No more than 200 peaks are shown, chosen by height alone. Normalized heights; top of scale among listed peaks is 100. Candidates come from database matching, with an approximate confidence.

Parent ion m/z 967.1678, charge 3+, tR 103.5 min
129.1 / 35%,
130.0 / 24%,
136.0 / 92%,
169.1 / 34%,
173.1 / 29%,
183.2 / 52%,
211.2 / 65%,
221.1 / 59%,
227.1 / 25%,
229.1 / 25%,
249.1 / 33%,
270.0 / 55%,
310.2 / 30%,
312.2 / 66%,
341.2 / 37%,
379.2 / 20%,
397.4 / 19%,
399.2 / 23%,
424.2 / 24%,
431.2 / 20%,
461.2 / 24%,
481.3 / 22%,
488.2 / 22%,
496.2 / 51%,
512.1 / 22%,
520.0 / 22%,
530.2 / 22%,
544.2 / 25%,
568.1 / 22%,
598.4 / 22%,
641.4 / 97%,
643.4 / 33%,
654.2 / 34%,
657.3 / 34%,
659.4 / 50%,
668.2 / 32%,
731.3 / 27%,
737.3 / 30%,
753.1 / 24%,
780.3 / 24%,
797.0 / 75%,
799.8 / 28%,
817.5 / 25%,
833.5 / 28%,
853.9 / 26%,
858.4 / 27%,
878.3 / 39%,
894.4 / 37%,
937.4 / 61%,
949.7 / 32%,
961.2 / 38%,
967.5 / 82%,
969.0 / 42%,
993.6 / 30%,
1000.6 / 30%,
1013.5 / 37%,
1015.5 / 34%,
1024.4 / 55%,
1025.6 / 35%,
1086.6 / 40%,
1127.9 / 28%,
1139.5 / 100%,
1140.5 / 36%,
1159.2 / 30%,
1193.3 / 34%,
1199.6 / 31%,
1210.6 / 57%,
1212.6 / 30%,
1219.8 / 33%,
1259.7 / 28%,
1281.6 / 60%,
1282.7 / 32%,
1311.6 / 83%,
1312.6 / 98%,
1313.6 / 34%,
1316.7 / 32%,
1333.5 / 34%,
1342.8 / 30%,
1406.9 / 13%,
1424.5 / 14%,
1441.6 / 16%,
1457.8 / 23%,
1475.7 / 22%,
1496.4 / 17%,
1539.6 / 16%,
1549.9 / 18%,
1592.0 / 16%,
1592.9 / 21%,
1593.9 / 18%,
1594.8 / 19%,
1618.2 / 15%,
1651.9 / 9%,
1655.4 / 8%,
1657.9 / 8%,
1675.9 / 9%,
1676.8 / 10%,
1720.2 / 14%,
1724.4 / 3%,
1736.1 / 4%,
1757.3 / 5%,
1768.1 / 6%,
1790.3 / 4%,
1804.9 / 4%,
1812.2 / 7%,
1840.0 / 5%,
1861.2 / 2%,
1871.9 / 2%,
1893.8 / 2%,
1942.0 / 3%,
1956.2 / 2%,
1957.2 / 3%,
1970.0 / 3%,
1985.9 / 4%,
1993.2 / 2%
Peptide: SPVDLFPKDSIIYLTADSPNVMTTFK - secure, 99%
Molecular formula: C133H207N29O41S
Theoretical neutral mass: 2898.4725 Da
Matched intensity: 33%
Cleavages seen: 14 of 25
Species: Mus musculus
Neutral mass: 2898.482 Da
Assigned peaks: 1139.5 is y(10), 1312.6 is b(12), 641.4 is b(6)-H2O, 136.0 is Imm-Y, 1311.6 is y(12), 797.0 is y(21)(3+), 937.4 is y(8), 1210.6 is y(11), 1024.4 is y(9), 496.2 is y(4), 659.4 is b(6), 1086.6 is b(10), 961.2 is precursor-H2O(3+), 1140.5 is y(10) iso1, 1025.6 is y(9) iso1, 129.1 is y(1)-H2O, 1313.6 is b(12) iso1, 1199.6 is b(11), 399.2 is b(4), 1475.7 is b(13), 1406.9 is y(25)(2+)

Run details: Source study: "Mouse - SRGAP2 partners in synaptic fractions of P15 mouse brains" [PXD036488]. Derived from Mus musculus. Sample conditions: strain: Swiss; material: brain synaptic membrane fraction; time: postnatal day 15; extract: co-immunoprecipitation, on-bead tryptic digest. The proteins were cleaved with trypsin. Instrument used: Orbitrap Fusion. Fragmentation used: HCD. Low-resolution MS/MS; allow 0.5 m/z on fragment masses.